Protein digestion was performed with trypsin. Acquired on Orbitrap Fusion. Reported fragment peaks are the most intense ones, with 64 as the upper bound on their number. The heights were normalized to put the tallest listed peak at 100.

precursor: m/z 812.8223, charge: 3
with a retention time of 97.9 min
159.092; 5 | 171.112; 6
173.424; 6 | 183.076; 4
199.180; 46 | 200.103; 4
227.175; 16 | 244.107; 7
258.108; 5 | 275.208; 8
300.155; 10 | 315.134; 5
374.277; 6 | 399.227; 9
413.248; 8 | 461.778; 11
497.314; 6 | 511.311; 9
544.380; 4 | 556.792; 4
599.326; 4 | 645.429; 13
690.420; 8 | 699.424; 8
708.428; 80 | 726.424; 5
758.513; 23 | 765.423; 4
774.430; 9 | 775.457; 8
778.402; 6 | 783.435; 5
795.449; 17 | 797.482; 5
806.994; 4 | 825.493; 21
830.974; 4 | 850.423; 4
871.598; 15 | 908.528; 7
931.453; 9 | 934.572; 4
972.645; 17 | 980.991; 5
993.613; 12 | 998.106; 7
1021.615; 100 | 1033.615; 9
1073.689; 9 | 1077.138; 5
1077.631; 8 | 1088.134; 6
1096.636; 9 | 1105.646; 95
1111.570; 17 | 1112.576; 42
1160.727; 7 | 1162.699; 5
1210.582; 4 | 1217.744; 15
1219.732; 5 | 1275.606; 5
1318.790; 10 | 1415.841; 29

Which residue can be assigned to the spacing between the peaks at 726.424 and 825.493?
It works out to 99.069, which fits valine (V) (residue mass 99.068).

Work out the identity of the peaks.
y2 275.208, y3 374.277, y5 544.380, y6 645.429, y7 758.513, y8 871.598, y9 972.645, y10 1073.689, y11 1160.727, y12 1217.744, y13 1318.790, y14 1415.841, y14^2 708.428, y19^2 998.106, y20^2 1033.615, y21^2 1077.138, y22^2 1105.646, b2 227.175, b7 726.424, b8 825.493, b8^2 413.248, b9^2 461.778, b10 1021.615, b10^2 511.311, b16^2 783.435, y14-H2O^2 699.424, y16-H2O^2 797.482, y22-H2O^2 1096.636, b16-H2O^2 774.430, b17-H2O^2 830.974, a2 199.180, a10 993.613, internal IG 171.112, internal AQ 200.103, y21^2 13C 1077.631

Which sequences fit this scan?
LIGSAQRVPVPTGSTTILTAVVKK (0.99)